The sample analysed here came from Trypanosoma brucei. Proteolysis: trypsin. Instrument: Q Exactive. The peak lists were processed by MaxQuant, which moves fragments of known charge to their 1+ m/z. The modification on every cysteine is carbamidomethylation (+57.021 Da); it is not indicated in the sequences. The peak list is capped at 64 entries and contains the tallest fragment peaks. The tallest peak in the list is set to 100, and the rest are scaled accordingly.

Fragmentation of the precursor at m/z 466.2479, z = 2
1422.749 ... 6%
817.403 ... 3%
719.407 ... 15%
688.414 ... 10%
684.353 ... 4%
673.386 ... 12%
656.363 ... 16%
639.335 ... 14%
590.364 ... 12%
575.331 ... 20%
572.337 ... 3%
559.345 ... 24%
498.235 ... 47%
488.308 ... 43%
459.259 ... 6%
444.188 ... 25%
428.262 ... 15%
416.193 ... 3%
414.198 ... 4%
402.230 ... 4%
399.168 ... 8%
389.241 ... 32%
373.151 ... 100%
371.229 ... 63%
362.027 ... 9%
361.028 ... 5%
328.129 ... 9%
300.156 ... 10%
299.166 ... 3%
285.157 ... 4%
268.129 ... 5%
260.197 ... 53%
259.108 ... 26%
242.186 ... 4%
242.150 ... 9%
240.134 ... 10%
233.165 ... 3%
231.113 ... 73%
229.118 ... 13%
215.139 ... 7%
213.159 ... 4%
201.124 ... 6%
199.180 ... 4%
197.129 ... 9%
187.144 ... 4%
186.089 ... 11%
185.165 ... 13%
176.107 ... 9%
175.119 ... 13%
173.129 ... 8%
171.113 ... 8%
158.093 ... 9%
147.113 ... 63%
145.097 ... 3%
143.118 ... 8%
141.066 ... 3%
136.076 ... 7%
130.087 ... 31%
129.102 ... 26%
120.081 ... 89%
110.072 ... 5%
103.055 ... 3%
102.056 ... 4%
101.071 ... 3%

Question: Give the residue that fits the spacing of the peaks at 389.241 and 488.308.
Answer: The match is valine (V): gap 99.067, residue mass 99.068.

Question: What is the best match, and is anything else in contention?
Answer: {"[Gln->pyro-Glu]-QFNAVEIK": "near certain"}

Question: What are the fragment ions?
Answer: 147.113 y1; 260.197 y2; 389.241 y3; 488.308 y4; 559.345 y5; 673.386 y6; 259.108 b2; 373.151 b3; 444.188 b4; 129.102 y1-18; 130.087 y1-17; 242.186 y2-18; 371.229 y3-18; 656.363 y6-17; 231.113 a2; 416.193 a4; 143.118 internal-AV-28; 158.093 internal-NA-28; 171.113 internal-AV; 186.089 internal-NA; 201.124 internal-VE-28; 229.118 internal-VE; 285.157 internal-NAV; 300.156 internal-AVE; 414.198 internal-NAVE; 101.071 immonium Q; 102.056 immonium E; 120.081 immonium F

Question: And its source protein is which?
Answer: 40S ribosomal protein S15, putative (Tb07.22O10.360, Q57XN7), residues 108 to 115.

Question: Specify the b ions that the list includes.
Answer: b2, b3 and b4.